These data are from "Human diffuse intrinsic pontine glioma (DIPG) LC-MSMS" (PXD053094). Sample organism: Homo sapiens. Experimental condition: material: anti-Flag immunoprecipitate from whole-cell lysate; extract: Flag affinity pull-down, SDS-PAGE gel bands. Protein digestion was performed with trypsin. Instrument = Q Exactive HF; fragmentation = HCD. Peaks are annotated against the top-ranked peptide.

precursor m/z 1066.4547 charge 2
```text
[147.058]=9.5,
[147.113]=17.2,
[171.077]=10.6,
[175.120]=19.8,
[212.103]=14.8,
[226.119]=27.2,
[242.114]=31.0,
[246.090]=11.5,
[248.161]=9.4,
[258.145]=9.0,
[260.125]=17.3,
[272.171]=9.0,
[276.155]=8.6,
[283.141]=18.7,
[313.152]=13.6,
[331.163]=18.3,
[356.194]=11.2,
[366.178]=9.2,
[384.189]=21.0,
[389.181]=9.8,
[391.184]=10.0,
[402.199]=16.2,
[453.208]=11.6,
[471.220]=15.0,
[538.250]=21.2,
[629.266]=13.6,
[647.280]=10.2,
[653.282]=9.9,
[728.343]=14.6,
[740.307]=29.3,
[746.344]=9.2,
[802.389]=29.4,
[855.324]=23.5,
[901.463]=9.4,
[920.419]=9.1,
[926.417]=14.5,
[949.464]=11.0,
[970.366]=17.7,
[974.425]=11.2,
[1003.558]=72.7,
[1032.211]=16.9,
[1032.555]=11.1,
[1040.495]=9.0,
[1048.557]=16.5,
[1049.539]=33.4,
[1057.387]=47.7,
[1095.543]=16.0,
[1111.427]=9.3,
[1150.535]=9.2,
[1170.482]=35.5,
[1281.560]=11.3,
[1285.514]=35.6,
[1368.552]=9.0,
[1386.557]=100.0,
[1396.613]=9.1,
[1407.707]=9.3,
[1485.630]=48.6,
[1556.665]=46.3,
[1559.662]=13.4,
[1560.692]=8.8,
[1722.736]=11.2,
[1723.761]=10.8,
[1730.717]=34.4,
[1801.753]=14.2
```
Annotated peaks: 147.11 [y1 +K], 276.16 [y2 +E], 391.18 [y3 +D], 538.25 [y4 +F], 653.28 [y5 +D], 740.31 [y6 +S], 855.32 [y7 +D], 970.37 [y8 +D], 1057.39 [y9 +S], 1170.48 [y10 +L], 1285.51 [y11 +D], 1386.56 [y12 +T], 1485.63 [y13 +V], 1556.67 [y14 +A], 1730.72 [y15 +C[Propionamide]], 1801.75 [y16 +A], 260.13 [b3 +TSA], 331.16 [b4 +A], 402.20 [b5 +A], 647.28 [b7 +C[Propionamide]A], 746.34 [b8 +V], 258.15 [y2-H2O], 1368.55 [y12-H2O], 171.08 [b2-H2O], 242.11 [b3-H2O], 313.15 [b4-H2O], 384.19 [b5-H2O], 629.27 [b7-H2O], 728.34 [b8-H2O], 246.09 [AC[Propionamide] internal]
Best match: TSAAAC[Propionamide]AVTDLSDDSDFDEK (confidence 75%)
Measured neutral mass: 2130.895 Da